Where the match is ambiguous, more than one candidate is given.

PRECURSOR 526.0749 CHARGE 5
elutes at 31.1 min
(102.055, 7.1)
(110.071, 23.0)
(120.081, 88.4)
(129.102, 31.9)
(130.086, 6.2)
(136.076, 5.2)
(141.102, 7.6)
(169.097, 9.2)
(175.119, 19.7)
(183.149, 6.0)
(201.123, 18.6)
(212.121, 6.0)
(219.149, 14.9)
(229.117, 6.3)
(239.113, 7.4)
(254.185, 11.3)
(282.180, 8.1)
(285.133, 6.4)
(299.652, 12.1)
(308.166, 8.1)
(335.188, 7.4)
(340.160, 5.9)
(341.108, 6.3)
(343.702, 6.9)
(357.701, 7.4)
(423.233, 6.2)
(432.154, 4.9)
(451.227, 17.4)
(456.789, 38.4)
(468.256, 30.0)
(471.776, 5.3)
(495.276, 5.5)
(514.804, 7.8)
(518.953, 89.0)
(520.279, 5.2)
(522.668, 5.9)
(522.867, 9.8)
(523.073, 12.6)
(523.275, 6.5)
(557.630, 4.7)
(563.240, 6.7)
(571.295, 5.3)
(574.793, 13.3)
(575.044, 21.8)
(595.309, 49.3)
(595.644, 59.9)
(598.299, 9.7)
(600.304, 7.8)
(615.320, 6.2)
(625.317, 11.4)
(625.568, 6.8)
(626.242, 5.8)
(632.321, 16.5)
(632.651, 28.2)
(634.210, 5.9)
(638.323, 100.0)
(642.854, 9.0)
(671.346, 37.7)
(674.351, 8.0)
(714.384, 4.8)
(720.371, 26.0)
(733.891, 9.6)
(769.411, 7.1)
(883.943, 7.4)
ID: KTTHFVEGGDAGNREDQINRLIR
P(correct): 90%
Modified residues: none
Calculated monoisotopic mass: 2625.3372 Da
Precursor mass error: +0.4 ppm
Cleavages seen: 8 of 22
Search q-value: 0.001
Protein match: Large ribosomal subunit protein uL30 (RPL7, P18124)
Position in protein: 223-245
Precursor neutral mass: 2625.338 Da
Interpreted peaks:
(102.055, 7.1) immonium E
(110.071, 23.0) immonium H
(120.081, 88.4) immonium F
(129.102, 31.9) ?
(130.086, 6.2) ?
(136.076, 5.2) ?
(141.102, 7.6) ?
(169.097, 9.2) ?
(175.119, 19.7) y1
(183.149, 6.0) ?
(201.123, 18.6) int VE-CO
(212.121, 6.0) ?
(219.149, 14.9) ?
(229.117, 6.3) int VE
(239.113, 7.4) int TH
(254.185, 11.3) ?
(282.180, 8.1) ?
(285.133, 6.4) int HF
(299.652, 12.1) b5-NH3^2+
(308.166, 8.1) b5^2+
(335.188, 7.4) ?
(340.160, 5.9) int TTH
(341.108, 6.3) ?
(343.702, 6.9) ?
(357.701, 7.4) b6^2+
(423.233, 6.2) ?
(432.154, 4.9) ?
(451.227, 17.4) b4-NH3
(456.789, 38.4) y7^2+
(468.256, 30.0) b4
(471.776, 5.3) ?
(495.276, 5.5) y12^3+
(514.804, 7.8) ?
(518.953, 89.0) y13^3+
(520.279, 5.2) ?
(522.668, 5.9) precursor-NH3^5+
(522.867, 9.8) precursor-NH3^5+ M+1
(523.073, 12.6) ?
(523.275, 6.5) ?
(557.630, 4.7) ?
(563.240, 6.7) ?
(571.295, 5.3) ?
(574.793, 13.3) ?
(575.044, 21.8) ?
(595.309, 49.3) y16^3+
(595.644, 59.9) y16^3+ M+1
(598.299, 9.7) b5-NH3
(600.304, 7.8) ?
(615.320, 6.2) b5
(625.317, 11.4) ?
(625.568, 6.8) ?
(626.242, 5.8) ?
(632.321, 16.5) ?
(632.651, 28.2) ?
(634.210, 5.9) ?
(638.323, 100.0) y17^3+
(642.854, 9.0) ?
(671.346, 37.7) y18^3+
(674.351, 8.0) ?
(714.384, 4.8) ?
(720.371, 26.0) y19^3+
(733.891, 9.6) y12-NH3^2+
(769.411, 7.1) y13-NH3^2+
(883.943, 7.4) y16-NH3^2+

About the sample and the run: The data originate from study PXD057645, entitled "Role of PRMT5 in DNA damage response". Sample species: Homo sapiens. Sample details: treatment: untreated. Proteins were subjected to digestion with trypsin. Mass spectrometer Orbitrap Exploris 240, fragmentation HCD.